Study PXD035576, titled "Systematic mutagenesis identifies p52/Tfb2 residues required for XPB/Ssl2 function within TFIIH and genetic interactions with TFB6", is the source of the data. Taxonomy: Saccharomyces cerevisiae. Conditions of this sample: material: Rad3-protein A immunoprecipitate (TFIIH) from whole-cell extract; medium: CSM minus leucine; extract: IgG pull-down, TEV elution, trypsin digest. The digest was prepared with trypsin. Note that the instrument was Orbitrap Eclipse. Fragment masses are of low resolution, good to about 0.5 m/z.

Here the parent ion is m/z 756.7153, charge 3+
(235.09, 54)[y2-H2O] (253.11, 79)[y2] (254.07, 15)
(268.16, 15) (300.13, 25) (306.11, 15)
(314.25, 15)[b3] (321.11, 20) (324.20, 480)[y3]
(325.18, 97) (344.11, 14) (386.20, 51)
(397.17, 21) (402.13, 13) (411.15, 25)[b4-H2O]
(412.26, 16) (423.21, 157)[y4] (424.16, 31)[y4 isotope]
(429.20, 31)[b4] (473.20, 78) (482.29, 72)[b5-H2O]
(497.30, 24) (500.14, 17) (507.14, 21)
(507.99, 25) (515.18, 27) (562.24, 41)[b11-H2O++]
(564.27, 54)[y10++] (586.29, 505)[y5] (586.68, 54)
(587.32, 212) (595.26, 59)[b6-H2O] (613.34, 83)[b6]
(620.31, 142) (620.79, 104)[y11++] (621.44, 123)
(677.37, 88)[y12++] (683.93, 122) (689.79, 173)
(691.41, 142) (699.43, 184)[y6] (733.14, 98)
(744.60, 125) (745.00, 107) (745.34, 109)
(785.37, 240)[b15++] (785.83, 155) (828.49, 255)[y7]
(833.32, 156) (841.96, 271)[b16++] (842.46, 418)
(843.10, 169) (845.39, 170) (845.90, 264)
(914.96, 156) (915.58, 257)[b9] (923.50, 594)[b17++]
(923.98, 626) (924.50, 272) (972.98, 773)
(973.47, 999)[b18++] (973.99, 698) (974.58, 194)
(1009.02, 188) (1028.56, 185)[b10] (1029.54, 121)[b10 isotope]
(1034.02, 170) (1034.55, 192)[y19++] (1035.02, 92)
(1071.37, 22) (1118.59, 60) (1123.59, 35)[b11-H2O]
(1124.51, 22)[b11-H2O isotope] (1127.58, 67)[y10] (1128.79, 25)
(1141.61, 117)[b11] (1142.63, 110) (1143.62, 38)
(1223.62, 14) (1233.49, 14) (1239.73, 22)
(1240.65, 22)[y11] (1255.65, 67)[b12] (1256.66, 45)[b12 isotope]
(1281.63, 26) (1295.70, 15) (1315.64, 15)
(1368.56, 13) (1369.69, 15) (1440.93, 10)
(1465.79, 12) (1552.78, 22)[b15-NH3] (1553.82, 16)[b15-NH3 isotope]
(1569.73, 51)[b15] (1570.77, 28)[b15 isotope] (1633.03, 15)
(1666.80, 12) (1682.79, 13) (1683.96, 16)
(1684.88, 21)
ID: EAIDALNGMLLNGQEIYVAPH
Reliability: very high
Modifications: none | Calculated monoisotopic mass: 2267.1256 Da | Organism: Saccharomyces cerevisiae